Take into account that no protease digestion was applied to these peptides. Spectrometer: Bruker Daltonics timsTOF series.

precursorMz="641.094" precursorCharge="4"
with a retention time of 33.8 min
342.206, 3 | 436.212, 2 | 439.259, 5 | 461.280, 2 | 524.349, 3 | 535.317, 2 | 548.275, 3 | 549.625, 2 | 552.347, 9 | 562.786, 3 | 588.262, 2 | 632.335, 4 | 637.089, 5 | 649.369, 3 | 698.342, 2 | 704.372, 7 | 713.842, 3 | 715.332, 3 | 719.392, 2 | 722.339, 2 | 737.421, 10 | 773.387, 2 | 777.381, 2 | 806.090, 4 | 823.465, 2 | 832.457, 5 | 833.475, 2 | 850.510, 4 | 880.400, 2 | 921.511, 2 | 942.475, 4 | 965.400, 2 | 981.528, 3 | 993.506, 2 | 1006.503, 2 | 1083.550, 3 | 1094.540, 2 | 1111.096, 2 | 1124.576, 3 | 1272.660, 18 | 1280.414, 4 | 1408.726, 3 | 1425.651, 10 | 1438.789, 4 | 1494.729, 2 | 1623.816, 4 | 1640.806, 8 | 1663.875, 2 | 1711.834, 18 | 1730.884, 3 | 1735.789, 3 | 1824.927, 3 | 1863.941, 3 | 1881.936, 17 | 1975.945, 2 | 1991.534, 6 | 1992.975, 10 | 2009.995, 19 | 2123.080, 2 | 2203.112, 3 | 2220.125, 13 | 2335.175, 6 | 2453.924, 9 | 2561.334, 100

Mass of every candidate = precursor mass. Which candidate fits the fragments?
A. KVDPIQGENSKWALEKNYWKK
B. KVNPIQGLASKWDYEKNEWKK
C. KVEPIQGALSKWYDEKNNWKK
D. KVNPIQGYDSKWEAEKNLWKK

Option B. Matching b and y ions: 2 for A, 20 for B, 2 for C and 11 for D.

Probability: 99%
Explained peaks:
461.280  y3
704.372  y5
832.457  y6
1124.576  y8
562.786  y8(2+)
1425.651  y10
777.381  y11(2+)
1640.806  y12
1711.834  y13
1824.927  y14
1881.936  y15
2009.995  y16
2123.080  y17
2220.125  y18
342.206  b3
439.259  b4
552.347  b5
737.421  b7
850.510  b8
719.392  b13(2+)
1623.816  y12-17
1863.941  y15-18
1992.975  y16-17
2203.112  y18-17
535.317  b5-17
833.475  b8-17
524.349  a5
2561.334  p